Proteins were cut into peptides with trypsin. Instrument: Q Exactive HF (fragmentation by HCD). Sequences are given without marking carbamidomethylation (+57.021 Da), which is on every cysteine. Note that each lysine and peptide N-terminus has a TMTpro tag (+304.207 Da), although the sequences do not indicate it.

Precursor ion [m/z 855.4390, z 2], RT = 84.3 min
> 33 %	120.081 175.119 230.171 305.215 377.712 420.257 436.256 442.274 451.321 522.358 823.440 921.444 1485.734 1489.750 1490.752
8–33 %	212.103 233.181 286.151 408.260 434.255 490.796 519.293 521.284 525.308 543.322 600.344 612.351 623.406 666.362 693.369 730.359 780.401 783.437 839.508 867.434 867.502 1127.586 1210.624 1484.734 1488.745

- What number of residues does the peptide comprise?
  Its length is 12 residues.

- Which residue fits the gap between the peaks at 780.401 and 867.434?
  Taking the difference yields 87.033, in agreement with serine (S), residue mass 87.032.

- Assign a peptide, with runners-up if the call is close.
  MM[Oxidation]FLSSATAFQR
Posterior probability: 95%

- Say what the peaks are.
  imm F	120.081
y1	175.119
y2-NH3	286.151
cleaved tag	305.215
a1	408.260
b1	436.256
b2-CH4SO	519.293
y4	521.284
b3-CH4SO	666.362
y6	693.369
b3	730.359
y7	780.401
precursor-CH4SO++	823.440
y8	867.434
y10	1127.586
y11-CH4SO	1210.624

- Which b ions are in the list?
  b1 and b3.

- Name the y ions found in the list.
  y1, y4, y6, y7, y8 and y10.

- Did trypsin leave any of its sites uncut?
  Count: 0.